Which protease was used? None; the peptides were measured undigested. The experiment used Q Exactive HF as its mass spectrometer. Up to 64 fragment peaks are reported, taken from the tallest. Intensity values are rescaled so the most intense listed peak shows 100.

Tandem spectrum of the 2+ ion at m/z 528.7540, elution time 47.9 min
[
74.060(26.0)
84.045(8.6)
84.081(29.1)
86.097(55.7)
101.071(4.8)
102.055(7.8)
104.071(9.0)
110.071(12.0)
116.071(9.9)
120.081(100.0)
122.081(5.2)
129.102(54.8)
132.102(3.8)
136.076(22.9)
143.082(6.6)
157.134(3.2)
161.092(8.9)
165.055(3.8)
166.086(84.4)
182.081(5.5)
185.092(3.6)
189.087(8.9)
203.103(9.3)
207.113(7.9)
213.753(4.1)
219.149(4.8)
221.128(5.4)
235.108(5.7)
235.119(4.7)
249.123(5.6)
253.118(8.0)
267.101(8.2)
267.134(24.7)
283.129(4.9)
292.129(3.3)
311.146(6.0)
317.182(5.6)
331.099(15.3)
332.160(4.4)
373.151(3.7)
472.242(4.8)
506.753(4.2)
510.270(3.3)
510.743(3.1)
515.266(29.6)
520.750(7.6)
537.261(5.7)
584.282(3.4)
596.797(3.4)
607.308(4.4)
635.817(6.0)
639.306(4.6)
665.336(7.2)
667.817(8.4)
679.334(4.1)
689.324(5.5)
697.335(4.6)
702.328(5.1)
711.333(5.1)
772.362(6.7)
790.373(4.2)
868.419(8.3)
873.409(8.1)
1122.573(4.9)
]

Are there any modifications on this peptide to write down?
None to report.

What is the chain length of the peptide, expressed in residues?
It contains 9 residues.

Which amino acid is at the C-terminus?
Phenylalanine, i.e. F.

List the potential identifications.
STKWGETTF
Probability: 99%

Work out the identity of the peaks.
166.086 y1, 267.134 y2, 868.419 y7, 189.087 b2, 317.182 b3, 689.324 b6, 790.373 b7, 249.123 y2-H2O, 772.362 b7-H2O, 873.409 b8-H2O, 161.092 a2, 373.151 internal-WGE, 74.060 immonium T, 84.045 immonium E-H2O, 84.081 immonium K-NH3, 102.055 immonium E, 120.081 immonium F

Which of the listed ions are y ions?
y1, y2 and y7.

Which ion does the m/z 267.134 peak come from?
Ion: y2. m/z: 267.134. Corresponds to the last 2 residues (TF), charge 1+.

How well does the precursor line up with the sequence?
m/z calculated: 528.7535. Resulting error: +1.0 ppm.